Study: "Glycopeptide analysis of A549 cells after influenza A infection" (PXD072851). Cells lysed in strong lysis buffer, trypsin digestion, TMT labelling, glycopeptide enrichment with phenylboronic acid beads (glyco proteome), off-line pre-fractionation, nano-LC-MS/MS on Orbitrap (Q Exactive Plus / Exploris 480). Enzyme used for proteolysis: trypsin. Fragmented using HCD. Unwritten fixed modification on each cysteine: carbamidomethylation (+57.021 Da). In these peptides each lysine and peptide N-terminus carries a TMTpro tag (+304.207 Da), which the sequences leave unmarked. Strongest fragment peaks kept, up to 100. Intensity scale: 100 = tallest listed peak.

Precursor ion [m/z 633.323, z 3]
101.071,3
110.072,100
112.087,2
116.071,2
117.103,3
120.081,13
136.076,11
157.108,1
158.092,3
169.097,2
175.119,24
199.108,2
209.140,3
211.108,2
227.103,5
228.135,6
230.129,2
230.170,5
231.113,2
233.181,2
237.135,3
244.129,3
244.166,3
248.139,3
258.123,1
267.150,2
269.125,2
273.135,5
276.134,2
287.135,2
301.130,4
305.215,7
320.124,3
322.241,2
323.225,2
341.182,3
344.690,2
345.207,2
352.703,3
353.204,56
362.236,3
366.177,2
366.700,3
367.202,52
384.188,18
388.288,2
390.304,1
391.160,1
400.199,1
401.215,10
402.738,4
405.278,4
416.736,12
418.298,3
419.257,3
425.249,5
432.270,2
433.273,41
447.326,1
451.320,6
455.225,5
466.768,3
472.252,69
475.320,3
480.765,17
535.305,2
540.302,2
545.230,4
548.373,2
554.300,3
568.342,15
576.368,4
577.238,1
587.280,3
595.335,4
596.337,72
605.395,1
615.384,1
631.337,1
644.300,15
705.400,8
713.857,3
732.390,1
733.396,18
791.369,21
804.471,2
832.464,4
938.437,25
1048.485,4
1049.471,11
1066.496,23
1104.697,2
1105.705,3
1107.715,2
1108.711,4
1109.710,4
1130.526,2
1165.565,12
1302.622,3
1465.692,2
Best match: QYHVQFFGDAPER
Match probability: 0.99
PTMs: only the fixed ones; Theoretical neutral mass: 1896.9443 Da; Cleavages seen: 11 of 12; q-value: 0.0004; Protein match: Histone-lysine N-methyltransferase NSD2 (NSD2, O96028); Location: 261-273; Order not fixed by the main ion series: P11-E12
Peak identities: 101.071 [Q immonium] | 110.072 [H immonium] | 112.087 [R-NH3 immonium] | 120.081 [F immonium] | 136.076 [Y immonium] | 157.108 [y1-H2O] | 158.092 [y1-NH3] | 169.097 [internal-AP] | 175.119 [y1] | 199.108 [internal-PE-CO] | 209.140 [internal-HV-CO] | 227.103 [internal-PE] | 228.135 [internal-VQ] | 237.135 [internal-HV] | 248.139 [internal-QF-CO] | 273.135 [internal-YH-CO] | 276.134 [internal-QF] | 287.135 [y2-NH3] | 301.130 [internal-YH] | 305.215 [tag ion] | 320.124 [internal-FGD] | 367.202 [b3(2+)] | 384.188 [y3-NH3] | 391.160 [internal-FGDA] | 400.199 [internal-YHV] | 401.215 [y3] | 405.278 [a1] | 416.736 [b4(2+)] | 433.273 [b1] | 455.225 [y4-NH3] | 472.252 [y4] | 480.765 [b5(2+)] | 554.300 [b6(2+)] | 568.342 [a2] | 587.280 [y5] | 596.337 [b2] | 644.300 [y6] | 705.400 [a3] | 713.857 [b9(2+)] | 733.396 [b3] | 791.369 [y7] | 804.471 [a4] | 832.464 [b4] | 938.437 [y8] | 1048.485 [y9-H2O] | 1049.471 [y9-NH3] | 1066.496 [y9] | 1165.565 [y10] | 1302.622 [y11] | 1465.692 [y12]